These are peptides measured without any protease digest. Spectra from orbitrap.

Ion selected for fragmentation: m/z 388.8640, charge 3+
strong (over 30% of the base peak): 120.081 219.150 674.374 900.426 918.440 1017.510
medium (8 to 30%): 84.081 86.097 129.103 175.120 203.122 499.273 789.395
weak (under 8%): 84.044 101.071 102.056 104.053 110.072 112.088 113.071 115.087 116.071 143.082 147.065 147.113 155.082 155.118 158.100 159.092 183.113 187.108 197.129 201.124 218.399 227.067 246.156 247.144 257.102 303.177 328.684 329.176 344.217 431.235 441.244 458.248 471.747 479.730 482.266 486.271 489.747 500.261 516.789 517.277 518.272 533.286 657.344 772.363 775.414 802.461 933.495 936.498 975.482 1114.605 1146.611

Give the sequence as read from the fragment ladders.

For precursor m/z 388.8640 and charge 3+: neutral mass 1163.570 Da.

y ladder, starting at 19.018 for water plus a proton, read from the C-terminus:
y1 175.120: +156.102 = R
y2 303.177: +128.057 = Q
y ion 674.374: +371.197 = a stretch that the mass alone does not identify
y ion 789.395: +115.021 = D
y ion 918.440: +129.045 = E
y ion 1017.510: +99.070 = V
From the final y ion to the whole peptide (MH+): 147.07 = F

Partial sequence: FVED[371.197]QR.

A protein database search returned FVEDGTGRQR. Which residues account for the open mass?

GTGR accounts for the 371.197 gap (calc. 371.192).
Total: 1163.568 Da calculated, 1163.570 Da from the precursor.

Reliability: firm, 99%
Peak labels:
84.044 → imm. E-18
101.071 → imm. Q
102.056 → imm. E
112.088 → imm. R-17
120.081 → imm. F
175.120 → y1
219.150 → a2
247.144 → b2
303.177 → y2
328.684 → y6-18(2+)
329.176 → y6-17(2+)
499.273 → y4-17
500.261 → y9-18(2+)
657.344 → y6-17
674.374 → y6
772.363 → y7-17
789.395 → y7
900.426 → y8-18
918.440 → y8
1017.510 → y9